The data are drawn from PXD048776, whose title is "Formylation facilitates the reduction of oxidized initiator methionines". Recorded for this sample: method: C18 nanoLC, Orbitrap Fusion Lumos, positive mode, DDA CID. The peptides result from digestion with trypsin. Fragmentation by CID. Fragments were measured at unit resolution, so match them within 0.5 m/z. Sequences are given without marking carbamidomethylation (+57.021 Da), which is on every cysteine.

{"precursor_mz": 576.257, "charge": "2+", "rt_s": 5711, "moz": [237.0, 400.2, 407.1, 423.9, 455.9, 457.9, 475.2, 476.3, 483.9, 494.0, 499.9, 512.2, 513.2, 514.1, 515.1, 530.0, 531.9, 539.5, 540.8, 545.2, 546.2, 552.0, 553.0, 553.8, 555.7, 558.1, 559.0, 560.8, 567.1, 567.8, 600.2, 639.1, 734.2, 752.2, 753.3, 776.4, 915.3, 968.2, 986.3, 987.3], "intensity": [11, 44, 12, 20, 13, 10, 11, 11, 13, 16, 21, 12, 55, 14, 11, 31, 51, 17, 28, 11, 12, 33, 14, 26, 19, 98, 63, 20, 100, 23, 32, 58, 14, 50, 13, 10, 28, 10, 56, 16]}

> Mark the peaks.
237.0 y2 +AF, 400.2 y3 +Y, 513.2 y4 +I, 600.2 y5 +S, 552.0 b5, 639.1 b6 +S, 752.2 b7 +I, 915.3 b8 +Y, 986.3 b9 +A, 734.2 b7-18, 567.1 p-18^2+, 514.1 y4 isotope, 553.0 b5 isotope, 753.3 b7 isotope, 987.3 b9 isotope

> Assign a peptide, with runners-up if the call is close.
- FMSDASIYAF (prob. 99%)

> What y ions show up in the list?
y2, y3, y4 and y5.